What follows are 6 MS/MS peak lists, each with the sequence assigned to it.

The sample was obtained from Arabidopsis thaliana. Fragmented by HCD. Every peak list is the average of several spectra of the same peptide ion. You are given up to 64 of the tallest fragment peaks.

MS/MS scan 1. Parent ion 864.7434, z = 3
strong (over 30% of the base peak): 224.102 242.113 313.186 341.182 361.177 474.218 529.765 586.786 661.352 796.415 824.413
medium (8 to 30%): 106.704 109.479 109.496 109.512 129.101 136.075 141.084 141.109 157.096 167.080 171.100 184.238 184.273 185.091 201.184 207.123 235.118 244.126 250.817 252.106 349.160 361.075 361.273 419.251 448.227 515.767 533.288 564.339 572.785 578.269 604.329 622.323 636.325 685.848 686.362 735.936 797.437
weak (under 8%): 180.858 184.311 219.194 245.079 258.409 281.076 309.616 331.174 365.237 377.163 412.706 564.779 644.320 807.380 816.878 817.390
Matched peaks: 377.163 = y4; 474.218 = y5 +P; 419.251 = b1 +[iTRAQ8plex]-N; 533.288 = b2 +N; 604.329 = b3 +A; 661.352 = b4 +G; 824.413 = b5 +Y; 529.765 = b7++ +PH; 586.786 = b8++ +N; 636.325 = b9++ +V; 685.848 = b10++ +V; 644.320 = b4-NH3; 807.380 = b5-NH3; 578.269 = b8-NH3++; 796.415 = a5; 224.102 = int PSG-H2O; 242.113 = int PSG; 244.126 = int SGV; 313.186 = int NVV; 341.182 = int PSGV; 349.160 = int PHN; 448.227 = int PHNV; 136.075 = imm Y
Assignment: [iTRAQ8plex]-NNAGYPHNVVFDEDEIPSGVD, 0.99
Modifications: an iTRAQ 8-plex tag on the N-terminus
Theoretical neutral mass: 2591.2083 Da
Share of listed intensity explained: 60%
Organism: Arabidopsis thaliana

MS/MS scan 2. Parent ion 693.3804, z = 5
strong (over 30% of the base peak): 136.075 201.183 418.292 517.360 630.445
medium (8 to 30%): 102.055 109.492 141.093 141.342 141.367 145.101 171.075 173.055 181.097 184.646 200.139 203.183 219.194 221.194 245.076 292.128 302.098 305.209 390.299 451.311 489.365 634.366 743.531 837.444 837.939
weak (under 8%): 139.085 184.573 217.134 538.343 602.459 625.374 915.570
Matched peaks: 451.311 = y1 +K[iTRAQ8plex]; 538.343 = y2 +S; 625.374 = y3 +S; 634.366 = y8++; 837.444 = y11++ +YQD; 418.292 = b1 +[iTRAQ8plex]-L; 517.360 = b2 +V; 630.445 = b3 +L; 743.531 = b4 +L; 915.570 = b6 +GD; 390.299 = a1; 489.365 = a2; 602.459 = a3; 173.055 = int GD; 245.076 = int DE; 292.128 = int YQ; 302.098 = int GDE; 102.055 = imm E; 136.075 = imm Y; 305.209 = tag ion; 837.939 = y11++ M+1
Assignment: [iTRAQ8plex]-LVLLGDEVYQQNIYQDERPFISSK[iTRAQ8plex], 0.90
Modifications: an iTRAQ 8-plex tag on the N-terminus and an iTRAQ 8-plex tag on K24
Theoretical neutral mass: 3461.8656 Da
Share of listed intensity explained: 73%

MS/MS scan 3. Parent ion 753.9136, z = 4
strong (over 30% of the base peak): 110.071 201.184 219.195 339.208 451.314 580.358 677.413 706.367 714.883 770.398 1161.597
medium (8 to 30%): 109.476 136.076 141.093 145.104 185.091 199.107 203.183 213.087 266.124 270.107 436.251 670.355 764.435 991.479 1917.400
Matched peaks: 451.314 = y1 +K[iTRAQ8plex]; 580.358 = y2 +E; 677.413 = y3 +P; 339.208 = y3++; 764.435 = y4 +S; 436.251 = b1 +[iTRAQ8plex]-M; 670.355 = b3 +SF; 991.479 = b6 +YTG; 1161.597 = b8 +LG; 706.367 = b10++ +IH; 770.398 = b11++ +Q; 185.091 = int SP; 213.087 = int PD; 266.124 = int HQ; 270.107 = int PDG; 110.071 = imm H; 136.076 = imm Y
Assignment: [iTRAQ8plex]-MSFYTGLGIHQLLPDGTLSPEK[iTRAQ8plex], 0.90
Modifications: an iTRAQ 8-plex tag on the N-terminus and an iTRAQ 8-plex tag on K22
Theoretical neutral mass: 3011.6252 Da
Share of listed intensity explained: 73%
Organism: Arabidopsis thaliana

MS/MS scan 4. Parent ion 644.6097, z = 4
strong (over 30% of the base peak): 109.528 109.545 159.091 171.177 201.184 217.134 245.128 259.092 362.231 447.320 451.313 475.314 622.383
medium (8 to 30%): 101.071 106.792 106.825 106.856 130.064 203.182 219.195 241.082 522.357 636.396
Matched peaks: 451.313 = y1 +K[iTRAQ8plex]; 522.357 = y2 +A; 636.396 = y3 +N; 362.231 = b1 +[iTRAQ8plex]-G; 475.314 = b2 +I; 622.383 = b3 +F; 447.320 = a2; 217.134 = int PF-CO; 241.082 = int EE-H2O; 245.128 = int PF; 259.092 = int EE; 101.071 = imm Q; 159.091 = imm W
Assignment: [iTRAQ8plex]-GIFWQEEIIPFFQNAK[iTRAQ8plex], 0.90
Modifications: an iTRAQ 8-plex tag on the N-terminus and an iTRAQ 8-plex tag on K16
Theoretical neutral mass: 2574.4096 Da
Share of listed intensity explained: 68%
Organism: Arabidopsis thaliana

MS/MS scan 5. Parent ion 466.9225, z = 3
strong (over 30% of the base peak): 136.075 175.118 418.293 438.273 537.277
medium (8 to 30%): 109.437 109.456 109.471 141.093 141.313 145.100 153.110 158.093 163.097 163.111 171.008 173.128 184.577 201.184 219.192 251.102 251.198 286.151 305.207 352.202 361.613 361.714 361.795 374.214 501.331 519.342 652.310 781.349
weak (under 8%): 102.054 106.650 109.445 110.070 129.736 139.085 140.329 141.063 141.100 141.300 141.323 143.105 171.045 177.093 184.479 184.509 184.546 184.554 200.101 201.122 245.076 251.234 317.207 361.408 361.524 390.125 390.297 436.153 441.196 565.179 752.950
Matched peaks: 175.118 = y1 +R; 374.214 = y3 +AQ; 537.277 = y4 +Y; 652.310 = y5 +D; 781.349 = y6 +E; 418.293 = b1 +[iTRAQ8plex]-I; 519.342 = b2 +T; 158.093 = y1-NH3; 286.151 = y2-NH3; 501.331 = b2-H2O; 390.297 = a1; 102.054 = imm E; 136.075 = imm Y; 305.207 = tag ion
Assignment: [iTRAQ8plex]-ITVEDYAQR, 0.99
Modifications: an iTRAQ 8-plex tag on the N-terminus
Theoretical neutral mass: 1397.7457 Da
Share of listed intensity explained: 35%
Organism: Arabidopsis thaliana

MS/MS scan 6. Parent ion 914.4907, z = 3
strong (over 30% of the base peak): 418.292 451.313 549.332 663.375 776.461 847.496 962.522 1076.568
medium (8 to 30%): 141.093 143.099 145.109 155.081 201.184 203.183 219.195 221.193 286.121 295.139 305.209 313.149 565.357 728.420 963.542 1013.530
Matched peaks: 451.313 = y1 +K[iTRAQ8plex]; 565.357 = y2 +N; 728.420 = y3 +Y; 1013.530 = y6 +PGM; 418.292 = b1 +[iTRAQ8plex]-L; 549.332 = b2 +M; 663.375 = b3 +N; 776.461 = b4 +I; 847.496 = b5 +A; 962.522 = b6 +D; 1076.568 = b7 +N; 155.081 = int PG; 286.121 = int PGM; 295.139 = int NPT-H2O; 313.149 = int NPT; 305.209 = tag ion; 963.542 = b6 M+1
Assignment: [iTRAQ8plex]-LMNIADNPTNVQLPGMYNK[iTRAQ8plex], 0.99
Modifications: an iTRAQ 8-plex tag on the N-terminus and an iTRAQ 8-plex tag on K19
Theoretical neutral mass: 2740.4502 Da
Share of listed intensity explained: 84%
Organism: Arabidopsis thaliana